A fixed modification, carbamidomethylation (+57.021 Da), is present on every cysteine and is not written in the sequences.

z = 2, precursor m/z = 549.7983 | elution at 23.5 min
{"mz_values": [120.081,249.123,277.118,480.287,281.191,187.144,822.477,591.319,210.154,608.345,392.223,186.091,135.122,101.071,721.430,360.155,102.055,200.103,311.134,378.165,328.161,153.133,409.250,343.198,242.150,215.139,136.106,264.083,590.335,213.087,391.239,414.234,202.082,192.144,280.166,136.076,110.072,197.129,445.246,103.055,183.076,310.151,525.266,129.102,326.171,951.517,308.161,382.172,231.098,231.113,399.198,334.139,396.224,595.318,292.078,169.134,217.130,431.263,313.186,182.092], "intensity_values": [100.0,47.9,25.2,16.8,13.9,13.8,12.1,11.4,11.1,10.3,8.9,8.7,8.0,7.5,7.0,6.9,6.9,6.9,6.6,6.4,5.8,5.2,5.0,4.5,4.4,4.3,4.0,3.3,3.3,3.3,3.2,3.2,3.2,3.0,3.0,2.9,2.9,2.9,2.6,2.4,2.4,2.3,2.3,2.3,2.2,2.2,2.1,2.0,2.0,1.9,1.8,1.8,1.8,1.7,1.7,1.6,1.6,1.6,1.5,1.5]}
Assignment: FETLQAQAGK[+6.0201]
How sure: 0.99
Could also be: none close
Formula: C42[13C]6H77N13O16 | Error: +0.7 ppm | Backbone bonds with an ion: 9 of 9 | Neutral mass: 1097.582 Da
Assigned peaks:
120.081 immonium F
249.123 a2
277.118 b2
480.287 y5
281.191 y3
187.144 int. TL-CO
822.477 y8
591.319 y6-NH3
210.154 y2
608.345 y6
392.223 y4-NH3
135.122 y1-H2O
101.071 immonium Q
721.430 y7
360.155 b3-H2O
102.055 immonium E
200.103 int. QA
378.165 b3
328.161 int. QAQ
153.133 y1
409.250 y4
343.198 int. TLQ
242.150 int. LQ
215.139 int. TL
136.106 y1-NH3
213.087 int. ET-H2O
391.239 y4-H2O
414.234 int. TLQA
192.144 y2-H2O
197.129 int. TL-H2O
951.517 y9
231.098 int. ET
399.198 int. QAQA
313.186 int. LQA

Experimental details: Sampled organism(s): Mus musculus. The sample: treatment: germ-free. Protein cleavage by trypsin. Dissociation method: HCD.